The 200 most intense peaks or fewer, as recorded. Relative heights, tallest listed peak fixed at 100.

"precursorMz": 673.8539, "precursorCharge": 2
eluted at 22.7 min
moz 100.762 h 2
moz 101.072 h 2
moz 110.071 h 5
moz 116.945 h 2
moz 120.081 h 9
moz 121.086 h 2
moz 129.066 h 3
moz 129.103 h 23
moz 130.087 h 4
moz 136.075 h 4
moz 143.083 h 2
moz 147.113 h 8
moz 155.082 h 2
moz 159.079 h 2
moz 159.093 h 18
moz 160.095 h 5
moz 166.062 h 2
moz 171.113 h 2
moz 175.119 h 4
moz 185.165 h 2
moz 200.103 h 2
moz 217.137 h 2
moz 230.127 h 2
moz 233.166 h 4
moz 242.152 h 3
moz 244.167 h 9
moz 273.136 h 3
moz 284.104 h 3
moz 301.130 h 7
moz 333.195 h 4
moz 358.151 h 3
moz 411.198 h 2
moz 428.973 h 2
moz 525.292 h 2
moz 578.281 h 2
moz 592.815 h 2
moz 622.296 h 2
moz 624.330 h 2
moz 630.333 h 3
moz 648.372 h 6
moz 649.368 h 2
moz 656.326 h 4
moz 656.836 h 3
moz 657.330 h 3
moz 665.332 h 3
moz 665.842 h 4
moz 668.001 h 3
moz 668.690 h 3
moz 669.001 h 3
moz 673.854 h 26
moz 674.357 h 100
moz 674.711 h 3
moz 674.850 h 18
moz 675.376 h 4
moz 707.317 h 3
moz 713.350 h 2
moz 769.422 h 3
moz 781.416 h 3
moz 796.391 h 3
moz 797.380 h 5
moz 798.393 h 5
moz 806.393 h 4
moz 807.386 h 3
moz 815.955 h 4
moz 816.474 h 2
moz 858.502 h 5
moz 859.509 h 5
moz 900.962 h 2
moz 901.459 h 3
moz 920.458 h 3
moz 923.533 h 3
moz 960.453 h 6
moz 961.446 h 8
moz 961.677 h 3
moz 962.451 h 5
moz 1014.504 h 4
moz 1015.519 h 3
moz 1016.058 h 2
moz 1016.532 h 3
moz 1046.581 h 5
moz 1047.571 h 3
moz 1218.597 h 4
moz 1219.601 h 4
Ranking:
1. KGQNIVEMNWK | 99%
Error: +8.9 ppm; Intensity explained: 27%; Bonds covered: 6 of 10; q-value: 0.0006; Residues whose order the peaks leave open: G2-I5, M8-N9
Assigned peaks:
673.854	prec^2
129.103	y(1)-H2O
159.093	Imm-W
147.113	y(1)
160.095	Imm-W isotope
1014.504	b(9)
1219.601	y(10) isotope
130.087	y(1)-NH3
333.195	y(2)
1218.597	y(10)
806.393	y(6)
901.459	y(7)-H2O
707.317	y(5)
665.332	prec-NH3^2
769.422	b(7)
101.072	Imm-Q
578.281	y(4)
411.198	b(4)-NH3

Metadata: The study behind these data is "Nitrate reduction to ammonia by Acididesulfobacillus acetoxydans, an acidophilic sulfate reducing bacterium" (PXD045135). Species sampled: Acididesulfobacillus acetoxydans. Recorded for this sample: strain: DSM 29876; material: cells; medium: anoxic basal medium with glycerol and yeast extract; time: mid-exponential phase; treatment: nitrate as electron acceptor (20 mM nitrate). Proteolysis was carried out with trypsin. The mass spectrometer used was Orbitrap Exploris 480, with HCD as the fragmentation method.